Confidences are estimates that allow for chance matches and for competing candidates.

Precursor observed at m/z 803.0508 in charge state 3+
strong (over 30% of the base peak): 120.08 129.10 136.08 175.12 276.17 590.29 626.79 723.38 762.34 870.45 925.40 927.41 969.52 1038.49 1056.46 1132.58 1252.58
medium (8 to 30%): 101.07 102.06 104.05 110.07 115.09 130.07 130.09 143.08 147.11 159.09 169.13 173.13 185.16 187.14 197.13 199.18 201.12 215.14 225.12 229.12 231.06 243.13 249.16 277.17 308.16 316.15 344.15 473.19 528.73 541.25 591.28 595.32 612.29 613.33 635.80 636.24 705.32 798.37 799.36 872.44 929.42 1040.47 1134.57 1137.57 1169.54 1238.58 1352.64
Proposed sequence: AAFNHAWEELTVLYGDQADTR - firm, 99%
Molecular formula: C107H155N29O35 | Monoisotopic mass: 2406.1240 Da | Precursor error: +2.7 ppm | Share of listed intensity explained: 68% | Bond coverage: 15 of 20 | Protein: RNA-binding protein 4F (Rnp4F, Q9W4D2) | Taxon: Drosophila melanogaster | Measured neutral mass: 2406.131 Da | Stretches of unproven order: F3-H5, Q17-D19
Annotated peaks: 175.12 y1 | 276.17 y2 | 590.29 y5 | 705.32 y6 | 762.34 y7 | 925.40 y8 | 1038.49 y9 | 143.08 b2 | 541.25 b5 | 612.29 b6 | 798.37 b7 | 927.41 b8 | 1056.46 b9 | 528.73 b9^2+ | 1169.54 b10 | 635.80 b11^2+ | 1252.58 b11-H2O | 626.79 b11-H2O^2+ | 115.09 a2 | 173.13 internal TV-CO | 187.14 internal LT-CO | 197.13 internal LT-H2O | 201.12 internal TV | 215.14 internal LT | 225.12 internal EL-H2O | 243.13 internal EL | 101.07 Imm-Q | 102.06 Imm-E | 110.07 Imm-H | 120.08 Imm-F | 136.08 Imm-Y | 159.09 Imm-W

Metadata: Organism of origin: Drosophila melanogaster. Proteins were digested with trypsin. Precursors were fragmented using HCD; instrument: Q Exactive.